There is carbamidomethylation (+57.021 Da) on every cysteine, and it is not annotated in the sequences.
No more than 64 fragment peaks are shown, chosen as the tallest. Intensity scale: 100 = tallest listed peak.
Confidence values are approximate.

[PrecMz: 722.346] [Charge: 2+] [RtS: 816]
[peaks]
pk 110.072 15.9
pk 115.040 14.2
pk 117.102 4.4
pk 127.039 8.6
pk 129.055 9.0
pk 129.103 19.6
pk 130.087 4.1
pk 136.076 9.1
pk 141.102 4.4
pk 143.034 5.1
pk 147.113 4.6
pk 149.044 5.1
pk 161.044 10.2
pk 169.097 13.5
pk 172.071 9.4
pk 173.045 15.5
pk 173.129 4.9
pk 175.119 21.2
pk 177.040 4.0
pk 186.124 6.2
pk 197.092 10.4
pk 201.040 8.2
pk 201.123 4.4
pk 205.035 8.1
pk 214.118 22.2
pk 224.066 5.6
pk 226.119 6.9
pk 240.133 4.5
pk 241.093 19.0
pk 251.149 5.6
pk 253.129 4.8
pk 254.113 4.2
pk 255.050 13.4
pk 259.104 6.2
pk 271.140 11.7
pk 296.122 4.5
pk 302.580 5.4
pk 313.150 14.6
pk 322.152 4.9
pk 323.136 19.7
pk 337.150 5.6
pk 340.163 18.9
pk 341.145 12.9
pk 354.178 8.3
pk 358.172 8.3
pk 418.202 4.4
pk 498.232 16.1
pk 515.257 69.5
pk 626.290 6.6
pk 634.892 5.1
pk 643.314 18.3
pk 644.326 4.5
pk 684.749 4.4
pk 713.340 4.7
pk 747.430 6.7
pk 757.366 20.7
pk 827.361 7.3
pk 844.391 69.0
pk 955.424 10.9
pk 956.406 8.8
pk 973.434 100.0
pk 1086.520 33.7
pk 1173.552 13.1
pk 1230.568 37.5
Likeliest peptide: VNGSIESNQPNER
ID confidence: 99%
PTMs: none
Formula: C57H94N20O24
Monoisotopic mass: 1442.6750 Da
Explained intensity: 68%
Protein: 26S proteasome regulatory subunit RPN7, putative (PF3D7_1129200, Q8II71)
Position in protein: 354-366
Taxon: Plasmodium falciparum
Observed mass: 1442.677 Da
Order not fixed by the main ion series: V1-N2, N11-E12
Assignments: 175.119 -> y1, 418.202 -> y3, 515.257 -> y4, 643.314 -> y5, 757.366 -> y6, 844.391 -> y7, 973.434 -> y8, 1086.520 -> y9, 1173.552 -> y10, 1230.568 -> y11, 214.118 -> b2, 271.140 -> b3, 358.172 -> b4, 498.232 -> y4-NH3, 626.290 -> y5-NH3, 827.361 -> y7-NH3, 955.424 -> y8-H2O, 956.406 -> y8-NH3, 197.092 -> b2-NH3, 253.129 -> b3-H2O, 254.113 -> b3-NH3, 340.163 -> b4-H2O, 341.145 -> b4-NH3, 186.124 -> a2, 713.340 -> parent-H2O++, 172.071 -> NG internal, 173.129 -> SI-CO internal, 201.123 -> SI internal, 226.119 -> QP internal, 241.093 -> NGS-H2O internal, 259.104 -> NGS internal

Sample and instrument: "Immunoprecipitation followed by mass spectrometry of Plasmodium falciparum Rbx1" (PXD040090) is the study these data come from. The sample derives from Plasmodium falciparum 3D7. Sample conditions: treatment: Myc-Trap immunoprecipitation; extract: anti-Myc immunoprecipitate eluate. Cleaved with trypsin. Spectra from Q Exactive HF, fragmentation method HCD.